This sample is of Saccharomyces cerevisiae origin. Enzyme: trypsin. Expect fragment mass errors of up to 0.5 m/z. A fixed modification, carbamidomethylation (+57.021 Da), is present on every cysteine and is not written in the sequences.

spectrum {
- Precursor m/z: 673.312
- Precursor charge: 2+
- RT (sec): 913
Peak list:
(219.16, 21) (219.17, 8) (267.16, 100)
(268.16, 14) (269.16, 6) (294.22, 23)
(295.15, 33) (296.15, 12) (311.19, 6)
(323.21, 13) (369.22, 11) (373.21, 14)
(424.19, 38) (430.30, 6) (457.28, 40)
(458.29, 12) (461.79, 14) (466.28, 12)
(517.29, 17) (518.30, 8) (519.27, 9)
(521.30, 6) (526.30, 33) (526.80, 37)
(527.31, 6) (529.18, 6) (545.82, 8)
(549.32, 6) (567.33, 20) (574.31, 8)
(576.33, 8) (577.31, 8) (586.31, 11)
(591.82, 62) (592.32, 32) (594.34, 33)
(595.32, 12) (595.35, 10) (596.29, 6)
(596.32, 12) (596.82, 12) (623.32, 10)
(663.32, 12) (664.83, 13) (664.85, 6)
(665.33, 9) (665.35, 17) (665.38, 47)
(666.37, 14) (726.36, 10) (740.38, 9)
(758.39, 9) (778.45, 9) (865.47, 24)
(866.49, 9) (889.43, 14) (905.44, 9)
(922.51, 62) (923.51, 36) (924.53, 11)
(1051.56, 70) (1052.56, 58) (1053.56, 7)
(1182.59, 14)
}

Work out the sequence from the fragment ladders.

Precursor m/z = 673.312, charge = 2+, neutral mass = 1344.609 Da.

y series, C-terminal end first, starting from the mass of water plus a proton (19.018):
y2 294.22: +275.20 = tentatively C(+57.02) + D, or F + K/Q, or K/Q + M(+15.99), order unknown
y3 457.28: +163.06 = Y
y4 594.34: +137.06 = H
y5 665.38: +71.04 = A
y6 778.45: +113.07 = L/I
y7 865.47: +87.02 = S
y8 922.51: +57.04 = G
y9 1051.56: +129.05 = E
y10 1182.59: +131.03 = M
Last y -> MH+ (whole peptide): 163.03 = Y

b ladder, read from the N-terminal end, beginning with a proton (1.007):
b2 295.15: +294.14 = tentatively F + F, or F + M(+15.99), or M + Y, or M(+15.99) + M(+15.99), order unknown
b3 424.19: +129.04 = E
b ion 889.43: +465.24 = an unread stretch
From the final b ion to the whole peptide (MH+ minus water): 438.18 = an unread stretch

From these steps alone: YMEGSLAHY<275.20>. Mass does not tell L from I, so L stands for either.

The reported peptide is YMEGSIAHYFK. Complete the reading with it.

- FK: calculated 275.163, observed 275.20
Total: 1344.617 Da calculated, 1344.609 Da from the precursor.

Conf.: 0.99
Annotated peaks:
267.16 a2
294.22 y2
295.15 b2
424.19 b3
457.28 y3
458.29 y3 M+1
461.79 y8^2
526.30 y9^2
576.33 y4-H2O
577.31 y4-NH3
591.82 y10^2
594.34 y4
595.32 y4 M+1
663.32 b6-H2O
665.38 y5
666.37 y5 M+1
778.45 y6
865.47 y7
866.49 y7 M+1
889.43 b8
905.44 y8-NH3
922.51 y8
923.51 y8 M+1
1051.56 y9
1182.59 y10